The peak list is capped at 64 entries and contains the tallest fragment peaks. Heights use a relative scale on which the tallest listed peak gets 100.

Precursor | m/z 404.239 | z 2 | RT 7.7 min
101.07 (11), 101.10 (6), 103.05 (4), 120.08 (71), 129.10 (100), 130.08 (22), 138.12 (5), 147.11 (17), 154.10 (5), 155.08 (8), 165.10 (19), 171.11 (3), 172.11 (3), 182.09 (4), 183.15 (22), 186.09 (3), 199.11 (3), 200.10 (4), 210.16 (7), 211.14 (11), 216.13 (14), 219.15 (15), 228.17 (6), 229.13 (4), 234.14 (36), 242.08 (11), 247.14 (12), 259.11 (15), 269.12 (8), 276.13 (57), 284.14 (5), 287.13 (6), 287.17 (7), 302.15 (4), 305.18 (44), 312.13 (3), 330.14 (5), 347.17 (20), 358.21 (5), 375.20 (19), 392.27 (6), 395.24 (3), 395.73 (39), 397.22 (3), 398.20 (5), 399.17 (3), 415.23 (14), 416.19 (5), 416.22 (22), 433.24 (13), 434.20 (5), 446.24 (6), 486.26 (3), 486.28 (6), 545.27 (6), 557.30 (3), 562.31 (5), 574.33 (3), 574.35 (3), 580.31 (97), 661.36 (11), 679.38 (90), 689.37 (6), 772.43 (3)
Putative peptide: KVFQASK, probability 0.99
PTMs: none | Formula: C37H62N10O10 | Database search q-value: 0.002 | Precursor neutral mass: 806.463 Da | Order taken from the database: none
Fragment assignments:
  101.07 imm Q
  120.08 imm F
  129.10 y1-H2O
  130.08 y1-NH3
  147.11 y1
  172.11 internal QA-CO
  200.10 internal QA
  210.16 b2-H2O
  211.14 b2-NH3
  216.13 y2-H2O
  219.15 internal VF-CO
  228.17 b2
  234.14 y2
  247.14 internal VF
  269.12 internal QAS-H2O
  276.13 internal FQ
  287.13 internal QAS
  287.17 y3-H2O
  305.18 y3
  347.17 internal FQA
  358.21 b3-NH3
  395.24 precursor-H2O²⁺
  395.73 precursor-NH3²⁺
  415.23 y4-H2O
  416.22 y4-NH3
  433.24 y4
  434.20 internal FQAS
  446.24 internal VFQA
  486.28 b4-NH3
  557.30 b5-NH3
  562.31 y5-H2O
  574.33 b5
  580.31 y5
  661.36 b6
  679.38 y6

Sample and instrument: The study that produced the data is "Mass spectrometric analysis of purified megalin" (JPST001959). Source species: Rattus rattus. The sample: extract: purified megalin with co-purified proteins. Digestion enzyme: trypsin. The peptides were measured on TripleTOF 5600.